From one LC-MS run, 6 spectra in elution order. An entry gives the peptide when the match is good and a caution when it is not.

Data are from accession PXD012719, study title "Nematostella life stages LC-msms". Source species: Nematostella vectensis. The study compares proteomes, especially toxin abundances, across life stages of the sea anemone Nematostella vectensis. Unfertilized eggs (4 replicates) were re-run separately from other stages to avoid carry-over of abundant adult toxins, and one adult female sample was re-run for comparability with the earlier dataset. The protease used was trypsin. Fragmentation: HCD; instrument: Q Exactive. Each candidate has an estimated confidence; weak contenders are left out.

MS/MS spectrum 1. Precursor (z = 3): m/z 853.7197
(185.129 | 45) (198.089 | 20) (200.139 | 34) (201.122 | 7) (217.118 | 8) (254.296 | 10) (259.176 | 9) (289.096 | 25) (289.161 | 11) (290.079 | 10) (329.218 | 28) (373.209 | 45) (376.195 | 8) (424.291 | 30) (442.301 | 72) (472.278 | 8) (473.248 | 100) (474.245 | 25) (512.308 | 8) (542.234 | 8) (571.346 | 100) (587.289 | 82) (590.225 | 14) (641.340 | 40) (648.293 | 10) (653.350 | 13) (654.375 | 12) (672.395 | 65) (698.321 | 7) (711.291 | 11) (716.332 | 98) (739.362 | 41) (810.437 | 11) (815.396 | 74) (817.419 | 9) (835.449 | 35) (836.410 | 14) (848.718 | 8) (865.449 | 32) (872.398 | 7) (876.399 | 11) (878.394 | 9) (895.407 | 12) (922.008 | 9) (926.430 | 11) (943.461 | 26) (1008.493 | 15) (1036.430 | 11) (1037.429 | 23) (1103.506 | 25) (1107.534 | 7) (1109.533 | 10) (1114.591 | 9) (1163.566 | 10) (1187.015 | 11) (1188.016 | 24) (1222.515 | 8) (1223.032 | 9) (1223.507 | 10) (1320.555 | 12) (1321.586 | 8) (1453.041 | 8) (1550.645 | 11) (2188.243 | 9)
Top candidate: LAGQC(+57.02)EVHITESEC(+57.02)QVENPSNR selected as M+2 - near certain
Molecular formula: C102H165N33O40S2
Monoisotopic mass: 2556.1333 Da
Protein: Uncharacterized protein (NEMVEDRAFT_v1g241995, A7S0I9)
Residues: 292-313
Residues the ladder does not order: G3-H8, E11-E13, N21-R22
What each peak is: y4+ (473.248), y6+ (716.332), y5+ (587.289), y7+ (815.396), b2+ (185.129), y8+ (943.461), y9+ (1103.506), b9+ (1008.493), b8+ (895.407), y8-NH3+ (926.430), y20++ (1187.015), y2+ (289.161), b10+ (1109.533), b8-NH3+ (878.394), y21++ (1222.515), y3+ (376.195), y6-H2O+ (698.321)

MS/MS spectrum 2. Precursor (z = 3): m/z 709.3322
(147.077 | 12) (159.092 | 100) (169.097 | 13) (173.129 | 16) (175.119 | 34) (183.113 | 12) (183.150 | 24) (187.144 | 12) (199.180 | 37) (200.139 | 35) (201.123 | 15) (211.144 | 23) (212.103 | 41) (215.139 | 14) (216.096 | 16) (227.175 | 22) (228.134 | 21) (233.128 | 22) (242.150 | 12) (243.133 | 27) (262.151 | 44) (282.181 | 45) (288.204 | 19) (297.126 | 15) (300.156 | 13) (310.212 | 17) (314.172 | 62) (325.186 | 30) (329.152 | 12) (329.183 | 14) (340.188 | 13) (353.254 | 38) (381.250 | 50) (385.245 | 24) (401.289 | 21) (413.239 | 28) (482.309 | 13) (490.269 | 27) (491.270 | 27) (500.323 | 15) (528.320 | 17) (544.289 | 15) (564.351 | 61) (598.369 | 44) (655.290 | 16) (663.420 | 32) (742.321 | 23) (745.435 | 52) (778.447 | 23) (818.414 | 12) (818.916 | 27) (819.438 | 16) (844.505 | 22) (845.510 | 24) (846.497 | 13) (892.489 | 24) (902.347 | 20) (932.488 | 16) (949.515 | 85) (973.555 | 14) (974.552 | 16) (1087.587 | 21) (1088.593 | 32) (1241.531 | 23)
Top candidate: TSGC(+57.02)QDGLGGGWGNDVYIIR selected as M+1 - very likely
Molecular formula: C90H137N27O31S
Monoisotopic mass: 2123.9695 Da
Protein: Uncharacterized protein (NEMVEDRAFT_v1g198667, A7RL30)
Residues: 215-234
Residues the ladder does not order: T1-W12
What each peak is: immonium W (159.092), y8+ (949.515), y4+ (564.351), y1+ (175.119), y5+ (663.420), y7+ (892.489), y6+ (778.447), y3+ (401.289), int(GLG) (228.134), y2+ (288.204), y8-NH3+ (932.488)

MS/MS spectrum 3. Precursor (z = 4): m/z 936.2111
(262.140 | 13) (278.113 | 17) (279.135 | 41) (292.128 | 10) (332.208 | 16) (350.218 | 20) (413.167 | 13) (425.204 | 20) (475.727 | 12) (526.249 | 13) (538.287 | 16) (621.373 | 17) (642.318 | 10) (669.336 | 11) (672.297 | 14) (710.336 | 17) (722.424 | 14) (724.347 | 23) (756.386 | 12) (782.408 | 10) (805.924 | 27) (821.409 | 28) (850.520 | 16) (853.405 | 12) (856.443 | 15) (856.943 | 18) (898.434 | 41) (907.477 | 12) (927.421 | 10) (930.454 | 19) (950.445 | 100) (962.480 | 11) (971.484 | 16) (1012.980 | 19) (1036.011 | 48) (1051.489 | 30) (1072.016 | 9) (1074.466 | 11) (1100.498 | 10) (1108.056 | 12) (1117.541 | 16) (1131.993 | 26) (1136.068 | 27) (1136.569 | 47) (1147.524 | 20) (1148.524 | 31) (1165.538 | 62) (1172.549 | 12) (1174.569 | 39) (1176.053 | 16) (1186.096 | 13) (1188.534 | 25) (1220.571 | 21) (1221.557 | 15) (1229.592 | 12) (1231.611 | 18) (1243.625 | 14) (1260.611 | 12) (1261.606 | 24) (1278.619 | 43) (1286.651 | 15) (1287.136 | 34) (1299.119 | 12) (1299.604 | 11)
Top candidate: HLVTGLTKPEFC(+57.02)QVTTEEYNILNTPEGEIYDK selected as M+3 - very likely or HLVTGLTKPEFC(+57.02)QVTTEEYN(+0.98)ILNTPEGEIYDK selected as M+2 - long shot
Molecular formula: C166H256N40O56S
Monoisotopic mass: 3737.8135 Da
Protein: Stalled ribosome sensor GCN1-like N-terminal domain-containing protein (NEMVEDRAFT_v1g20230, A7SAH2)
Residues: 650-681
Residues the ladder does not order: H1-V3, T4-L6, P9-Q13, T16-E17, P25-E26, G27-E28, D31-K32
What each peak is for the leading candidate: y8+ (950.445), y10+ (1165.538), b18++ (1036.011), y11+ (1278.619), b20++ (1174.569), y10-NH3+ (1148.524), y9+ (1051.489), b14++ (805.924), y11-NH3+ (1261.606), y6+ (724.347), y3+ (425.204), y10-H2O+ (1147.524), b3+ (350.218), b24+++ (930.454), b15++ M+1 (856.943), b6+ (621.373), int(YN) (278.113), b3-H2O+ (332.208), b17++ (971.484), b19++ (1117.541), y4+ (538.287), b8+ (850.520), b15++ (856.443), b7+ (722.424), int(PEGE) (413.167), y2+ (262.140), y9++ (526.249), b13++ (756.386), y11-H2O+ (1260.611), y8++ (475.727), b17-H2O++ (962.480)

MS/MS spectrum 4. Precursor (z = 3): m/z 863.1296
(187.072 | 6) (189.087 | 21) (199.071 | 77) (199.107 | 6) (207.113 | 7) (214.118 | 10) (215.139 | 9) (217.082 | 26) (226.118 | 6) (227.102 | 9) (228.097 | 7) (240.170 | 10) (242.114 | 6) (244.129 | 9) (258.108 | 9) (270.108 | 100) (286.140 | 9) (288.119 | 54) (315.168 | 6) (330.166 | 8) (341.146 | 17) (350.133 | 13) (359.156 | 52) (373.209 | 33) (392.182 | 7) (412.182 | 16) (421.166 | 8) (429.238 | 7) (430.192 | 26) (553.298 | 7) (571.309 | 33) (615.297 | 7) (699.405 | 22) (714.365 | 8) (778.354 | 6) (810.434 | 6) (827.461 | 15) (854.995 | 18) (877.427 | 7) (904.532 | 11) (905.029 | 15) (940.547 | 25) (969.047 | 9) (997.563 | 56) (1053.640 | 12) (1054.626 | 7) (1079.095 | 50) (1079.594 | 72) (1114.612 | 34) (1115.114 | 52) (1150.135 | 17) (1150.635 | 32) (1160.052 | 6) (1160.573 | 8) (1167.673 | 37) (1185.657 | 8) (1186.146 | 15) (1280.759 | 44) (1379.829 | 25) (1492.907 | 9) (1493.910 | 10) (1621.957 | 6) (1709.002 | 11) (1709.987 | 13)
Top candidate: DTAAAYGEVSELVINILQKPTPEK selected as M+1 - near certain
Molecular formula: C115H188N28O39
Monoisotopic mass: 2585.3588 Da
Protein: Talin (NEMVEDRAFT_v1g159935, A7RL15)
Residues: 2261-2284
Residues the ladder does not order: D1-T2, P20-T21, P22-K24
What each peak is: b3-H2O+ (270.108), b2-H2O+ (199.071), y19++ M+1 (1079.594), y18++ (997.563), b3+ (288.119), y20++ M+1 (1115.114), b4+ (359.156), y19++ (1079.095), y11+ (1280.759), y10+ (1167.673), y20++ (1114.612), y5+ (571.309), y3+ (373.209), y21++ M+1 (1150.635), b5+ (430.192), b2+ (217.082), y12+ (1379.829), y8+ (940.547), y6+ (699.405), a2+ (189.087), y15++ (854.995), b4-H2O+ (341.146), y21++ (1150.135), b5-H2O+ (412.182), y7+ (827.461), y16++ M+1 (905.029), int(YGE) (350.133), y9+ (1053.640), y16++ (904.532), y15+ (1709.002), int(AAA) (214.118), y13+ M+1 (1493.910), y13+ (1492.907), int(PE) (227.102), int(TAA) (244.129), int(GEV) (286.140), y17++ (969.047), y22++ (1185.657), int(SEL) (330.166), int(VSEL) (429.238), y5-H2O+ (553.298), y7-NH3+ (810.434), y14+ (1621.957), int(PT) (199.107), int(TAA-H2O) (226.118), int(TAAA) (315.168), int(GE) (187.072)

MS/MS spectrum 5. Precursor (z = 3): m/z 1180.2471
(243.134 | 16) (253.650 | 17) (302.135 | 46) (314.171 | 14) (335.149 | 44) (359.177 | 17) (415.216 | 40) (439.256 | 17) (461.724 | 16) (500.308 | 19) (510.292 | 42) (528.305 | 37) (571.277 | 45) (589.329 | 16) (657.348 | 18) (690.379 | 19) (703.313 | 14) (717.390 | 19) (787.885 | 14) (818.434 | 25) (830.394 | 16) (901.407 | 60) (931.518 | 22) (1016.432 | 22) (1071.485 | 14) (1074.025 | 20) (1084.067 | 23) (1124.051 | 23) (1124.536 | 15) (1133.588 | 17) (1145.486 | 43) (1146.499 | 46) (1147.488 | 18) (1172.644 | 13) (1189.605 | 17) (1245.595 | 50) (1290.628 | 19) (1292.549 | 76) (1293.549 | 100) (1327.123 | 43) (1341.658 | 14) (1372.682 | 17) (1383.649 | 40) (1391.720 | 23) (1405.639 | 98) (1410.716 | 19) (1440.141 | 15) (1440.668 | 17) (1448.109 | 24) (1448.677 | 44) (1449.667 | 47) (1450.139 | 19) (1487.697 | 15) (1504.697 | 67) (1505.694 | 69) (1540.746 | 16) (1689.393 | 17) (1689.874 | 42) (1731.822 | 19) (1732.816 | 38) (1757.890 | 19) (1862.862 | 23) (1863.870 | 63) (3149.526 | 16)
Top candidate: LLTEALENYNEVNAVMN(+0.98)LVLFEDAMQHVC(+57.02)R selected as M+2 - toss-up or LLTEALENYNEVNAVMNLVLFEDAMQHVC(+57.02)R selected as M+3 - long shot
Protein: AAA+ ATPase domain-containing protein (NEMVEDRAFT_v1g159788, A7RKK0)
Residues: 2760-2789
What each peak is for the leading candidate: y10+ M+1 (1293.549), y11+ (1405.639), y10+ (1292.549), y12+ M+1 (1505.694), y12+ (1504.697), y15+ (1863.870), y7+ (901.407), y21++ (1245.595), int(TEA) (302.135), y4+ (571.277), y24++ (1448.677), y2+ (335.149), y22++ (1327.123), y9+ (1145.486), b5-H2O+ (510.292), y14+ (1732.816), b5+ (528.305), y19++ (1124.051), y8+ (1016.432), a5+ (500.308), b11+ (1290.628), b4-H2O+ (439.256), b12-NH3+ (1372.682), y26++ (1540.746), int(LE) (243.134), y12-NH3+ (1487.697), y24-NH3++ (1440.141), y11++ (703.313), int(EAL) (314.171)

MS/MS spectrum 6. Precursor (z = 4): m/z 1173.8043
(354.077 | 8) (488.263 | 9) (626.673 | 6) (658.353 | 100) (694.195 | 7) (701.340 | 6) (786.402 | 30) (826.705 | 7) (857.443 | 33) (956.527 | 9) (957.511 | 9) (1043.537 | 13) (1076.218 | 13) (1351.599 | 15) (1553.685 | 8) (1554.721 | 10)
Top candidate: HSVYEIKDGENEPWFC(+57.02)IMEYATPLLTLYDMSVAQPGELSR selected as M+3 - long shot or HSVYEIKDGEN(+0.98)EPWFC(+57.02)IMEYATPLLTLYDMSVAQPGELSR selected as M+2 - long shot
What each peak is for the leading candidate: b7+ (857.443), y7+ (786.402), y10+ (1043.537)